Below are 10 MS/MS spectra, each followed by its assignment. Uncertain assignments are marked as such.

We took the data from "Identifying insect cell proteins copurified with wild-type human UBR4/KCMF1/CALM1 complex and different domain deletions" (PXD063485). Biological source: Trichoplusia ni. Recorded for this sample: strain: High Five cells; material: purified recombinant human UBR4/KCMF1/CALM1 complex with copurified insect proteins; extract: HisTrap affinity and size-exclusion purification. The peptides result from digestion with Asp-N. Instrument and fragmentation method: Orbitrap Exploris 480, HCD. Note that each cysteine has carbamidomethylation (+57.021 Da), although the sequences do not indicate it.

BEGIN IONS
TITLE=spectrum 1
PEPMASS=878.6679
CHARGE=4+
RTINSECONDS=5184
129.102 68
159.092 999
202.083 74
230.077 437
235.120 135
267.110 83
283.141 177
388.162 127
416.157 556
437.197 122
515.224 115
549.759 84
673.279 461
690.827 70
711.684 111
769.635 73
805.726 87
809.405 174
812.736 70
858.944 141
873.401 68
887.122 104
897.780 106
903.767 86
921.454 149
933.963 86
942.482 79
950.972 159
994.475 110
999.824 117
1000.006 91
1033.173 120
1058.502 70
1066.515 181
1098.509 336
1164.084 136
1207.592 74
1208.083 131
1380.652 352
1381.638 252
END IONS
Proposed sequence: DNWVSLLQKHSNTSSPAHEPGQPQSLPHMAMS
Assignment confidence: about even
Ions assigned: 159.092 is imm(W), 202.083 is a2, 230.077 is b2, 235.120 is int. PH, 267.110 is int. HE, 283.141 is int. PGQ, 388.162 is a3, 416.157 is b3, 437.197 is y8²⁺, 515.224 is b4, 549.759 is y10²⁺, 673.279 is y6, 690.827 is y13²⁺, 873.401 is y8, 999.824 is y28³⁺, 1066.515 is b19²⁺, 1098.509 is y10, 1207.592 is b22²⁺, 1208.083 is b22²⁺ isotope, 1380.652 is y13

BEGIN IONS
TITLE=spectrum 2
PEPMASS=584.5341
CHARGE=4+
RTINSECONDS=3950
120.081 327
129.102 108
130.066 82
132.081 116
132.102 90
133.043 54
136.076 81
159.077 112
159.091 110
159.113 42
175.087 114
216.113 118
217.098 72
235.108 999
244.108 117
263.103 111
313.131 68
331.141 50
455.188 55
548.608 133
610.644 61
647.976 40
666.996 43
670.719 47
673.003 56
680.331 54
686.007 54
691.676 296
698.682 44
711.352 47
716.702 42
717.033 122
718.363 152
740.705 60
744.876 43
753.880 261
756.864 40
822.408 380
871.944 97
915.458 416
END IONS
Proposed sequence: DFGWSVHAPSERRKTMCGTL
Assignment confidence: highly likely
Cleavages seen: 8 of 19; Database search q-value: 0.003
Ions assigned: 120.081 is imm(F), 132.102 is y1, 133.043 is imm(C(cam)), 159.077 is int. GT, 159.091 is imm(W), 216.113 is int. GW-CO, 235.108 is a2, 244.108 is int. GW, 263.103 is b2, 313.131 is int. GWS-H2O, 331.141 is int. GWS, 548.608 is y14³⁺, 610.644 is y16³⁺, 691.676 is y18³⁺, 718.363 is y12²⁺, 740.705 is y19³⁺, 744.876 is y13-H2O²⁺, 753.880 is y13²⁺, 822.408 is y14²⁺, 871.944 is y15²⁺, 915.458 is y16²⁺

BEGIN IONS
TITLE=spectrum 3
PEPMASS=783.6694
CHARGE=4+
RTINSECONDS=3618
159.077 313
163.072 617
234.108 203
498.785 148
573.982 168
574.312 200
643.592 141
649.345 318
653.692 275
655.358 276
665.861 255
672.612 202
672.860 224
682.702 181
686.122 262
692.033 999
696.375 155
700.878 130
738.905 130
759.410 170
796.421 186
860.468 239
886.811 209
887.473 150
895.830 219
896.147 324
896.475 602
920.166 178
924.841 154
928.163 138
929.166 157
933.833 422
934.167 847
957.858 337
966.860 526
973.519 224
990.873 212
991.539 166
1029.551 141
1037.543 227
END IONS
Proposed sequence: DIRLQRVDRPQAEAAPEQPSKSNVLVASG
Assignment confidence: highly likely
Cleavages seen: 8 of 28; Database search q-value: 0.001
Ions assigned: 159.077 is int. AS, 163.072 is y2, 234.108 is y3, 498.785 is b8²⁺, 573.982 is b15³⁺, 574.312 is b15³⁺ isotope, 649.345 is b17³⁺, 692.033 is b18³⁺, 860.468 is b15²⁺, 896.147 is b24³⁺, 896.475 is b24³⁺ isotope, 933.833 is b25³⁺, 934.167 is b25³⁺ isotope, 966.860 is b26³⁺, 973.519 is b17²⁺, 1037.543 is b18²⁺

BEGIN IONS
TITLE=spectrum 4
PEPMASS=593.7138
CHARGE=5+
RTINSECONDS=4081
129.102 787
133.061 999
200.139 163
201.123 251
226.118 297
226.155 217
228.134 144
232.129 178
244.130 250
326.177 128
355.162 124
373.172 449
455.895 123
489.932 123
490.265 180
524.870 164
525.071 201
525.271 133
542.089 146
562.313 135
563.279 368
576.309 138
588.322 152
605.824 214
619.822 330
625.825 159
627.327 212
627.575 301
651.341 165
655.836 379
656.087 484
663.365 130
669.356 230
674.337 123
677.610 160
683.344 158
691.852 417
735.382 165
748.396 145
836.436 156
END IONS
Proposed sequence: DKEPKAPDKSATNISTEDSKLIHNLVN
Assignment confidence: highly likely
Cleavages seen: 7 of 26; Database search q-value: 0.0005
Ions assigned: 133.061 is y1, 226.118 is b2-H2O, 232.129 is y2, 244.130 is b2, 326.177 is b6-H2O²⁺, 355.162 is b3-H2O, 373.172 is b3, 625.825 is b12-H2O²⁺, 651.341 is b6-H2O, 669.356 is b6, 691.852 is b13²⁺, 735.382 is y13²⁺, 748.396 is b14²⁺

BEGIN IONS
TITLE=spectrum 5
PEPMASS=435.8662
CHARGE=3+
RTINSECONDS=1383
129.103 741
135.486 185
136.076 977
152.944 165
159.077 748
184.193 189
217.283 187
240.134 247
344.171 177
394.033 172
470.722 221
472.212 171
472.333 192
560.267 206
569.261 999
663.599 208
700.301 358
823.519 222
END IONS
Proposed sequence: DAYQKMPHRC
Assignment confidence: highly likely
Cleavages seen: 4 of 9; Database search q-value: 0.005
Ions assigned: 136.076 is imm(Y), 159.077 is a2, 472.212 is y3, 560.267 is y8²⁺, 569.261 is y4, 700.301 is y5

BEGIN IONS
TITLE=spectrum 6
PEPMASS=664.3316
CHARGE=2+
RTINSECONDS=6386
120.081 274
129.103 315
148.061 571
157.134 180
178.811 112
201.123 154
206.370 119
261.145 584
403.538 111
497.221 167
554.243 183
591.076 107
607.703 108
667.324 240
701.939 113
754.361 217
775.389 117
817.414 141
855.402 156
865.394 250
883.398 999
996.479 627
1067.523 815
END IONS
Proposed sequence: DLMHGLSELALE
Assignment confidence: almost certain
Cleavages seen: 8 of 11; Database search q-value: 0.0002
Ions assigned: 148.061 is y1, 201.123 is a2, 261.145 is y2, 497.221 is b4, 554.243 is b5, 667.324 is b6, 754.361 is b7, 855.402 is a8, 865.394 is b8-H2O, 883.398 is b8, 996.479 is b9, 1067.523 is b10

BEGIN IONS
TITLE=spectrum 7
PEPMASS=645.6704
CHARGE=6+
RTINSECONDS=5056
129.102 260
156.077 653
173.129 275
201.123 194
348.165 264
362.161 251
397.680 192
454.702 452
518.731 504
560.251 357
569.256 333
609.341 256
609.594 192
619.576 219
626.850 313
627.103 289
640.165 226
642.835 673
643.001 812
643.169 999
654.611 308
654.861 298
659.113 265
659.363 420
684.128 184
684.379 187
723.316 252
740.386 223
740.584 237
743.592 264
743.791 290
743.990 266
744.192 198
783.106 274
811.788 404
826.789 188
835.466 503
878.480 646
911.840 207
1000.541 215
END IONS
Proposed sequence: DENRAHANQTVEASGESLQRLVLAAGARRATLGAAQH
Assignment confidence: highly likely
Cleavages seen: 9 of 36; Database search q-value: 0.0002
Ions assigned: 156.077 is y1, 362.161 is b6²⁺, 397.680 is b7²⁺, 454.702 is b8²⁺, 518.731 is b9²⁺, 560.251 is b10-H2O²⁺, 569.256 is b10²⁺, 642.835 is p-NH3⁶⁺, 643.001 is p-NH3⁶⁺ isotope, 643.169 is p-NH3⁶⁺ 2nd isotope, 723.316 is b6, 811.788 is y24³⁺, 835.466 is y25³⁺, 878.480 is y26³⁺

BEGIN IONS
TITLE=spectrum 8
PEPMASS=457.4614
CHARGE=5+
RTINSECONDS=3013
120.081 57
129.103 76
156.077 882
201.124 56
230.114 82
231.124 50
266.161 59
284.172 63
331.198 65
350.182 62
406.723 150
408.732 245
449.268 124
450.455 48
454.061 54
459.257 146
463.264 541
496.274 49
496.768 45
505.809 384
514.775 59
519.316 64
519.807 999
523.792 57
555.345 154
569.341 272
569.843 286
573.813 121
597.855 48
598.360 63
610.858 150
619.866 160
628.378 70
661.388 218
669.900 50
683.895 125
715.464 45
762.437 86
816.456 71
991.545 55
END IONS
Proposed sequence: DRDVGRLLIVTQTPARAHKH
Assignment confidence: almost certain
Cleavages seen: 10 of 19; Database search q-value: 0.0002
Ions assigned: 156.077 is y1, 201.124 is int. VT, 230.114 is int. TQ, 266.161 is y2-H2O, 284.172 is y2, 350.182 is b6²⁺, 406.723 is b7²⁺, 408.732 is y7²⁺, 454.061 is p-NH3⁵⁺, 459.257 is y8²⁺, 463.264 is b8²⁺, 514.775 is y9-NH3²⁺, 519.807 is b9²⁺, 569.341 is b10²⁺, 569.843 is b10²⁺ isotope, 573.813 is y10²⁺, 610.858 is b11-H2O²⁺, 619.866 is b11²⁺, 661.388 is int. PARAHK, 683.895 is b12²⁺, 816.456 is y7

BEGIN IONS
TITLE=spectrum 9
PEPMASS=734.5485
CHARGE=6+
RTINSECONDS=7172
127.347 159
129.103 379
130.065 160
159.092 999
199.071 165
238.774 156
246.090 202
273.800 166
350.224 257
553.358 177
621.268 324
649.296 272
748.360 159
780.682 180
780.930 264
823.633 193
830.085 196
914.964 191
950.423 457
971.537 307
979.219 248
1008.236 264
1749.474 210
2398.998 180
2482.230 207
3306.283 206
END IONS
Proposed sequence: DGYKNAVSDWMNSGESEETVKKYAEAVRKLFGLPEKKVV
Assignment confidence: about even
Ions assigned: 159.092 is imm(W), 350.224 is y6²⁺, 649.296 is b6, 748.360 is b7, 950.423 is b9

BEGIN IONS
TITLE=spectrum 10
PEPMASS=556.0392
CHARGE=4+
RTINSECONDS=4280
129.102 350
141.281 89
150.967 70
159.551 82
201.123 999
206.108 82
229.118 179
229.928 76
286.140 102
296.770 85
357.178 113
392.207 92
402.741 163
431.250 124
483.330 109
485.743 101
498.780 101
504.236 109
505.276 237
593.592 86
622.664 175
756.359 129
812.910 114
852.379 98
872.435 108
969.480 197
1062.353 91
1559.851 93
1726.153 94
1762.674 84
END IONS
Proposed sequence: DLGALKLPSHGYPTEHPFNK
Assignment confidence: highly likely
Cleavages seen: 7 of 19; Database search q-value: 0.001
Ions assigned: 129.102 is y1-H2O, 201.123 is a2, 229.118 is b2, 286.140 is b3, 357.178 is b4, 504.236 is y13³⁺, 505.276 is y4, 872.435 is y7, 969.480 is y8